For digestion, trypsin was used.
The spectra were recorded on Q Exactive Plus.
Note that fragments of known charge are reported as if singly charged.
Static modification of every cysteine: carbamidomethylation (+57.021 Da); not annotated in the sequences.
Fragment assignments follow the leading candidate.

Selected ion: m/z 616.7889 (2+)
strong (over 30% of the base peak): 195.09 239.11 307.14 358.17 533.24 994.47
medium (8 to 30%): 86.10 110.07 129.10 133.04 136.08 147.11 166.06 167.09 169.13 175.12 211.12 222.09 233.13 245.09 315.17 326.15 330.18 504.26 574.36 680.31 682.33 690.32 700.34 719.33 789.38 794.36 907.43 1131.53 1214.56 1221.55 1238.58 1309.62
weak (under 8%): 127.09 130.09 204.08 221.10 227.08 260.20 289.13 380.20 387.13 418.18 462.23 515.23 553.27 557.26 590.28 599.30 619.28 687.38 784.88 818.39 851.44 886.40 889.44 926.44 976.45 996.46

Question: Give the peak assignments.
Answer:
* 147.11 = y1 +K
* 307.14 = y2 +C
* 533.24 = y4 +PE
* 680.31 = y5 +F
* 794.36 = y6 +N
* 907.43 = y7 +L
* 994.47 = y8 +S
* 1131.53 = y9 +H
* 239.11 = b2 +TH
* 326.15 = b3 +S
* 553.27 = b5 +LN
* 700.34 = b6 +F
* 926.44 = b8 +PE
* 129.10 = y1-H2O
* 130.09 = y1-NH3
* 289.13 = y2-H2O
* 418.18 = y3-H2O
* 515.23 = y4-H2O
* 976.45 = y8-H2O
* 557.26 = y9-H2O++
* 221.10 = b2-H2O
* 682.33 = b6-H2O
* 211.12 = a2
* 315.17 = internal SLN
* 387.13 = internal PEC
* 462.23 = internal SLNF
* 86.10 = imm(L/I)
* 110.07 = imm(H)
* 133.04 = imm(C(cam))

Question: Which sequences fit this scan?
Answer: THSLNFPECK
Confidence in the match: almost certain
Alternatives: none found

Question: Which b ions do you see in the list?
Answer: b2, b3, b5, b6 and b8.

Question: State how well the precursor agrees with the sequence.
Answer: We calculate m/z 616.7901, so the error is -1.9 ppm.

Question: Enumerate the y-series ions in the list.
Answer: y1, y2, y4, y5, y6, y7, y8 and y9.